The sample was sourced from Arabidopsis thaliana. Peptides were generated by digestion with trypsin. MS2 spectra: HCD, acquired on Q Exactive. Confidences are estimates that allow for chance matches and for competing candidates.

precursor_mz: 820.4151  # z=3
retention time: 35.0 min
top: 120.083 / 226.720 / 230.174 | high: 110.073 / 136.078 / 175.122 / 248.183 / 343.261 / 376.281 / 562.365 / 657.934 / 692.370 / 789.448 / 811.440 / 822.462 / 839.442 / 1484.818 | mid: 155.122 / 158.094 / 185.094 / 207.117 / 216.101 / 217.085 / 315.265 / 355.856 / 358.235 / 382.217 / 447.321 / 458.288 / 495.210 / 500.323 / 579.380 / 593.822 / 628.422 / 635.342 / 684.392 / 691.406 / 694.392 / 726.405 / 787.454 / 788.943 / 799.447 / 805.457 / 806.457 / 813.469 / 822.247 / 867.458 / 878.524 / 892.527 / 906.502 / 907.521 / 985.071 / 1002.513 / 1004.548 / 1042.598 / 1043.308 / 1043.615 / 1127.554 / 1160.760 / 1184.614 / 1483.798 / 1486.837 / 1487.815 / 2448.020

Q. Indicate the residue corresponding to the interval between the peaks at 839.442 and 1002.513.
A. Here the gap is 163.071, a match for tyrosine (Y) with its residue mass of 163.063.

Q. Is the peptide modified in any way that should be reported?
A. Yes, it carries a TMT 6/10/11-plex tag on the N-terminus and a TMT 6/10/11-plex tag on K16.

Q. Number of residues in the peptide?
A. The peptide is 16 residues long.

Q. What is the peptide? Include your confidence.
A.
1. [TMT6plex]-QYNGFYSFDTTTNEWK[TMT6plex]: 99%

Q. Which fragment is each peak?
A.
- 230.17: intact tag
- 120.08: Imm-F
- 376.28: y(1)+
- 136.08: Imm-Y
- 839.44: b(5)+
- 562.37: y(2)+
- 692.37: b(4)+
- 811.44: a(5)+
- 1002.51: b(6)+
- 805.46: y(4)+
- 635.34: b(3)+
- 906.50: y(5)+
- 787.45: y(4)-H2O+
- 358.24: b(1)+
- 691.41: y(3)+